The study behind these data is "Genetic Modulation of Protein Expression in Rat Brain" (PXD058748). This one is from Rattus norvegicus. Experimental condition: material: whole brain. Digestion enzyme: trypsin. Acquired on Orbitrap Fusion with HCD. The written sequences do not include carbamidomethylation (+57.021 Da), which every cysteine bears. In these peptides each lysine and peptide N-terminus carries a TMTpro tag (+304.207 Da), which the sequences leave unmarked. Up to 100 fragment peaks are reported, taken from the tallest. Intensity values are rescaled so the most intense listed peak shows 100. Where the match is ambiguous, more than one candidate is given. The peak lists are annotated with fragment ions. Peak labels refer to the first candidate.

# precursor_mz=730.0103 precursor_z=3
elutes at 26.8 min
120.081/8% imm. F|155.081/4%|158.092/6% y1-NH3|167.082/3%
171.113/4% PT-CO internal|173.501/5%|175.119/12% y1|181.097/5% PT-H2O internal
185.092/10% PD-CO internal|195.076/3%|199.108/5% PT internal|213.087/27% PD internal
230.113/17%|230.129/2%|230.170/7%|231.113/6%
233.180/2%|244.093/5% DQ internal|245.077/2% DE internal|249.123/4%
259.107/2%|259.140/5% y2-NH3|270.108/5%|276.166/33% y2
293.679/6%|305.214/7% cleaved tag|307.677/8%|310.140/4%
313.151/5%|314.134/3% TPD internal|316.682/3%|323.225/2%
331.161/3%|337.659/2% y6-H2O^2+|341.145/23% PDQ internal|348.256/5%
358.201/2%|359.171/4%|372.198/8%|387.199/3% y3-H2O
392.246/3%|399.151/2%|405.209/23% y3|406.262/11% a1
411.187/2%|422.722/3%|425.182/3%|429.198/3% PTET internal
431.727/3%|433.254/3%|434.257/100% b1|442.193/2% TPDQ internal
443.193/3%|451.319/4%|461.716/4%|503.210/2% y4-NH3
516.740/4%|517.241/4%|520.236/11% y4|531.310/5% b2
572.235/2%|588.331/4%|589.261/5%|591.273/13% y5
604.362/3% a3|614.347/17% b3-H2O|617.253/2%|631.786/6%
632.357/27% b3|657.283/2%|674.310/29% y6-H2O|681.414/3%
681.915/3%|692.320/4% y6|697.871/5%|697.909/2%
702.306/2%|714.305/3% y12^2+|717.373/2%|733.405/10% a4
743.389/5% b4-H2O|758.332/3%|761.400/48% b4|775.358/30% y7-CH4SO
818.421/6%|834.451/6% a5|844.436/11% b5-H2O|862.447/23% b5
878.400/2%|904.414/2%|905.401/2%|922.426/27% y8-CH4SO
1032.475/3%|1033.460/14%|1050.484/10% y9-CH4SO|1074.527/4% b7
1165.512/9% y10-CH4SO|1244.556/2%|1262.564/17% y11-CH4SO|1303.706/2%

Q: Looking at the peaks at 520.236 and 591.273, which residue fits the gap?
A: A residue mass of 71.037, that of alanine (A), matches the observed gap of 71.037.

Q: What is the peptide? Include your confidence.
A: EPTETPDQFM[Oxidation]TADETR [very likely]